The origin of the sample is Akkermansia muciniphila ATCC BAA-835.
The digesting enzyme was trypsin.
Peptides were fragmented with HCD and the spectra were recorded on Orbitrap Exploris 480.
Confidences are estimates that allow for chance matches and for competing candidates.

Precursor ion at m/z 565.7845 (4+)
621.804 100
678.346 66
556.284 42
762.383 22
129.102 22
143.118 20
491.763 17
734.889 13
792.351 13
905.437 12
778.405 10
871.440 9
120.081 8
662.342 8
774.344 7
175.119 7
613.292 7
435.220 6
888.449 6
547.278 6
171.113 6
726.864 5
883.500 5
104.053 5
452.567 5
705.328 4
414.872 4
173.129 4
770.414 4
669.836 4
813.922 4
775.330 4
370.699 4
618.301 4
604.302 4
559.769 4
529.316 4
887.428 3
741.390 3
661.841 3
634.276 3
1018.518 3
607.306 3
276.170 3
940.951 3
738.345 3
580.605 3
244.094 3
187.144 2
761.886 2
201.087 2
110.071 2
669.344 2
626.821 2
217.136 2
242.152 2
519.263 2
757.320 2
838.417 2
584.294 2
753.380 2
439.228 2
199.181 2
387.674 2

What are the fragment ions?
175.119 y1 | 584.294 y5 | 370.699 y6(2+) | 435.220 y7(2+) | 491.763 y8(2+) | 556.284 y9(2+) | 621.804 y10(2+) | 414.872 y10(3+) | 678.346 y11(2+) | 452.567 y11(3+) | 734.889 y12(2+) | 778.405 y13(2+) | 813.922 y14(2+) | 871.440 y15(2+) | 276.170 b2 | 705.328 b6 | 792.351 b7 | 905.437 b8 | 1018.518 b9 | 547.278 y9-H2O(2+) | 613.292 y10-NH3(2+) | 669.344 y11-H2O(2+) | 669.836 y11-NH3(2+) | 774.344 b7-H2O | 775.330 b7-NH3 | 387.674 b7-H2O(2+) | 887.428 b8-H2O | 244.094 int. NE | 104.053 M immonium | 110.071 H immonium | 120.081 F immonium

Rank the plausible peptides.
FKNEDASLLMELERQHSGR 0.98

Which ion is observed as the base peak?
Identity of m/z 621.804: y10(2+) - the last 10 residues (MELERQHSGR), charge 2+.